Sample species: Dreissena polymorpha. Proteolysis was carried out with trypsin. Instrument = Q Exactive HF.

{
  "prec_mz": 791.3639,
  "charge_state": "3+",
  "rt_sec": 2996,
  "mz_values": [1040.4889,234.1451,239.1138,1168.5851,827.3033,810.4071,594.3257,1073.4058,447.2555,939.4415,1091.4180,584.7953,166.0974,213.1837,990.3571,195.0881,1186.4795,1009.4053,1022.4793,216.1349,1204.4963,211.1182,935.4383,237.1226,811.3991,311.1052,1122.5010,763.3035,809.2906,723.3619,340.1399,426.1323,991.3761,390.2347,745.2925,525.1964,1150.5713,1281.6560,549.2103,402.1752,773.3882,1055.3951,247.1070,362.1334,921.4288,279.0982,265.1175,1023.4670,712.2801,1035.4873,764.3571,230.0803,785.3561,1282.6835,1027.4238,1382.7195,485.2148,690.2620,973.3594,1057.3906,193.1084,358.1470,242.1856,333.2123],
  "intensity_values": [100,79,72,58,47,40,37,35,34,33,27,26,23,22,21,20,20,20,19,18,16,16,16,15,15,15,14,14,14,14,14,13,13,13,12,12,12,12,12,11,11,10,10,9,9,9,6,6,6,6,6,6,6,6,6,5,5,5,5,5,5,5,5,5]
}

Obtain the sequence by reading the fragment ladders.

Precursor at m/z 791.3639 and 3+, hence neutral mass 2371.070 Da.

We read the y series from the C-terminus, starting from water plus a proton (19.018):
y2 234.1451: +215.1273 = possibly K + S
y3 333.2123: +99.0672 = V
y4 390.2347: +57.0224 = G
y5 447.2555: +57.0208 = G
y6 594.3257: +147.0702 = F
y7 723.3619: +129.0362 = E
y8 810.4071: +87.0452 = S
y9 939.4415: +129.0344 = E
y10 1040.4889: +101.0474 = T
y11 1168.5851: +128.0962 = K
y12 1281.6560: +113.0709 = L/I
y13 1382.7195: +101.0635 = T
Whole peptide (MH+) minus the last y ion: 989.36 = an unresolved gap

Reading from the N-terminal end, the b series starts at a proton (1.007):
b2 239.1138: +238.1065 = possibly H + T
b3 402.1752: +163.0614 = Y
b4 549.2103: +147.0351 = M(+15.99)
b5 712.2801: +163.0698 = Y
b6 827.3033: +115.0232 = D
b7 990.3571: +163.0538 = Y
b8 1091.4180: +101.0609 = T
b9 1204.4963: +113.0783 = L/I

That gives [238.1065 Da]YM(ox)YDYTLKTESEFGGV[215.1273 Da]; these steps do not settle the rest. Read L as L or I.

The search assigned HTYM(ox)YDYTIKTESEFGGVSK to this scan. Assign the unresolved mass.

Gap 238.1065 -> HT (238.107)
Gap 215.1273 -> SK (215.127)
The peptide's calculated mass is 2371.068 Da.

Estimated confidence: 0.99
Peak annotations: a2 = 211.1182 | y2-H2O = 216.1349 | y2 = 234.1451 | int(TY-CO) = 237.1226 | b2 = 239.1138 | int(IK) = 242.1856 | int(TY-H2O) = 247.1070 | int(TY) = 265.1175 | int(YD) = 279.0982 | int(YM(ox)) = 311.1052 | y3 = 333.2123 | y4 = 390.2347 | b3 = 402.1752 | int(M(ox)YD) = 426.1323 | y5 = 447.2555 | b4-CH4SO = 485.2148 | b4 = 549.2103 | y11 2+ = 584.7953 | y6 = 594.3257 | b5 = 712.2801 | y7 = 723.3619 | b6-CH4SO = 763.3035 | y14 2+ = 773.3882 | prec-H2O 3+ = 785.3561 | b6-H2O = 809.2906 | y8 = 810.4071 | b6 = 827.3033 | y9-H2O = 921.4288 | y9 = 939.4415 | b7 = 990.3571 | y10-H2O = 1022.4793 | y10-NH3 = 1023.4670 | y10 = 1040.4889 | b8-H2O = 1073.4058 | b8 = 1091.4180 | y11-H2O = 1150.5713 | y11 = 1168.5851 | b9-H2O = 1186.4795 | b9 = 1204.4963 | y12 = 1281.6560 | y13 = 1382.7195